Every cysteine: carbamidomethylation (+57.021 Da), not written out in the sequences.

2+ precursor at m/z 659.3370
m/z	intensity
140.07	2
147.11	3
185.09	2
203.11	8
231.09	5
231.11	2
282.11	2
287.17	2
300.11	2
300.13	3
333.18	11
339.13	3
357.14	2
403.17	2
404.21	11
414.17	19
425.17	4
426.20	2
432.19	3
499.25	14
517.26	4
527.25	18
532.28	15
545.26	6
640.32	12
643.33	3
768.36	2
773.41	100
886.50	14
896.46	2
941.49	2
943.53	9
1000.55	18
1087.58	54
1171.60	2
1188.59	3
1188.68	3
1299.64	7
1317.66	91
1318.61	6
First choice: ETSGGILQQAGEK
Match confidence: 99%
Modified residues: none
Elemental formula: C54H92N16O22
Precursor mass error: +1.7 ppm
Intensity explained: 84%
Bonds covered: 9 of 12
Ion assignments: 147.11 (y1), 333.18 (y3), 404.21 (y4), 532.28 (y5), 773.41 (y7), 886.50 (y8), 943.53 (y9), 1000.55 (y10), 1087.58 (y11), 231.09 (b2), 545.26 (b6), 1171.60 (y12-NH3), 357.14 (b4-H2O), 414.17 (b5-H2O), 527.25 (b6-H2O), 896.46 (b9-H2O), 203.11 (a2), 517.26 (a6), 1317.66 (precursor)

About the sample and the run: Organism of origin: Gossypium hirsutum. Sample conditions: material: cottonseed meal protein isolate; treatment: gossypol removal (phosphoric acid in ethanol). The sample was digested using trypsin. Which instrument? TripleTOF 6600.